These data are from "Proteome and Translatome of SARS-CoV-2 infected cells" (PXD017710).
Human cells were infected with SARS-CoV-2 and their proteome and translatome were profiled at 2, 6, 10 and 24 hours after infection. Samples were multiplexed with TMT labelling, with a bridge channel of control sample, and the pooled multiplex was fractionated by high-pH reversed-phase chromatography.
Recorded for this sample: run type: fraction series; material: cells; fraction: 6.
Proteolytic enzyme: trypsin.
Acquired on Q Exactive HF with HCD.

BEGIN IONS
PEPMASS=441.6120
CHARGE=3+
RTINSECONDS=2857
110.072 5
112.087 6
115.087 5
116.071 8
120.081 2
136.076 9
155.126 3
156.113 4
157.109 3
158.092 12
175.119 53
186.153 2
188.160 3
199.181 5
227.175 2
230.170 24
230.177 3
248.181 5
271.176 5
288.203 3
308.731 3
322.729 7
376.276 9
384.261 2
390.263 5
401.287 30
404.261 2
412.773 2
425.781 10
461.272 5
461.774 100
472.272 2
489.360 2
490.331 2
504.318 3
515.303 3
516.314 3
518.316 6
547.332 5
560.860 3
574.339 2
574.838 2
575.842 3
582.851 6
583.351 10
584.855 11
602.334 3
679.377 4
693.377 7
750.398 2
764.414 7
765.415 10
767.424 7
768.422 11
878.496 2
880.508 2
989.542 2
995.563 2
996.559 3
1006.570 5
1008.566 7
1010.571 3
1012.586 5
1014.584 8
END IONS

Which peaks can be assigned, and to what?
175.119 [y1], 288.203 [y2], 401.287 [y3], 516.314 [y4], 679.377 [y5], 322.729 [b2++], 404.261 [b3++], 461.774 [b4++], 518.316 [b5++], 157.109 [y1-H2O], 158.092 [y1-NH3], 271.176 [y2-NH3], 384.261 [y3-NH3], 199.181 [int. LL-CO], 227.175 [int. LL], 112.087 [imm R-NH3], 136.076 [imm Y], 230.170 [whole tag]

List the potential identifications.
(+229.16)-GK(+229.16)YDLLR
Assignment confidence: confident

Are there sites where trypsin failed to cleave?
1 missed: after K2.

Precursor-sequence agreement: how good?
Since the calculated m/z is 441.6114, the error works out to +1.4 ppm.

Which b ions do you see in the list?
b2, b3, b4 and b5.